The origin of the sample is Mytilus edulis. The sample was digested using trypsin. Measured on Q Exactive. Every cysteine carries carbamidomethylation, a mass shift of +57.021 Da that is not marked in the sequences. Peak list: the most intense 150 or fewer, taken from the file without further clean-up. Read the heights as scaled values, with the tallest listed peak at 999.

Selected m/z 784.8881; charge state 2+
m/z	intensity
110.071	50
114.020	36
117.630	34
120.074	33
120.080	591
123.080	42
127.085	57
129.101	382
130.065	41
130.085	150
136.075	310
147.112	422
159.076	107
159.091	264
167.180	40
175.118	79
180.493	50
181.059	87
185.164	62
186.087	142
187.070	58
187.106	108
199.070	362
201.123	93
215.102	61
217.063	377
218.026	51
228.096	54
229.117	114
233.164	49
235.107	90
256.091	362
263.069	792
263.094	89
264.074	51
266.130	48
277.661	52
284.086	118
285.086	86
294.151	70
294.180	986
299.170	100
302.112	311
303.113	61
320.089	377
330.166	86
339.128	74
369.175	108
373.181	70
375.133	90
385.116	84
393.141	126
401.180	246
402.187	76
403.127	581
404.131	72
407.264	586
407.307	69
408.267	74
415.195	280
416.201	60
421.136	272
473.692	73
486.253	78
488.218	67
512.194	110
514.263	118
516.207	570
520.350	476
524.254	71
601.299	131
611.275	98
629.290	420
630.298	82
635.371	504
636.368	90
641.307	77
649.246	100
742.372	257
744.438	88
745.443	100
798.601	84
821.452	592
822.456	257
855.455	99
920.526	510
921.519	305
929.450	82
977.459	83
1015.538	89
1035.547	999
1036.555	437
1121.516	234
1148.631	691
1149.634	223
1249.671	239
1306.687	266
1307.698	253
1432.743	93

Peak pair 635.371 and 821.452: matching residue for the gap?
The separation is 186.081, consistent with tryptophan (W) at residue mass 186.079.

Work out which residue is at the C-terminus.
Lysine (K).

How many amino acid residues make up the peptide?
Length: 13 residues.

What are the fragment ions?
120.08	F immonium
129.10	y(1)-H2O
130.09	y(1)-NH3
147.11	y(1)
159.08	int(GT)
159.09	W immonium
187.11	int(DV-CO)
199.07	b(2)-CH4SO
201.12	int(LD-CO)
215.10	int(DV)
229.12	int(LD)
256.09	b(3)-CH4SO
263.07	b(2)
264.07	b(2) iso1
294.18	y(2)
302.11	int(WD)
303.11	int(WD) iso1
320.09	b(3)
330.17	int(TLD)
393.14	a(4)
401.18	int(DVW)
402.19	int(DVW) iso1
403.13	b(4)-H2O
404.13	b(4)-H2O iso1
407.26	y(3)
408.27	y(3) iso1
415.20	int(WDI)
416.20	int(WDI) iso1
421.14	b(4)
514.26	int(LDVW)
516.21	b(5)-H2O
520.35	y(4)
635.37	y(5)
649.25	b(6)
821.45	y(6)
822.46	y(6) iso1
920.53	y(7)
1035.55	y(8)
1036.56	y(8) iso1
1148.63	y(9)
1149.63	y(9) iso1
1249.67	y(10)
1306.69	y(11)
1307.70	y(11) iso1

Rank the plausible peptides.
1. M(ox)DGTLDVWDIIFK: confident

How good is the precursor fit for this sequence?
Compared with the calculated m/z (784.8869), the error amounts to +1.5 ppm.

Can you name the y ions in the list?
y1, y2, y3, y4, y5, y6, y7, y8, y9, y10 and y11.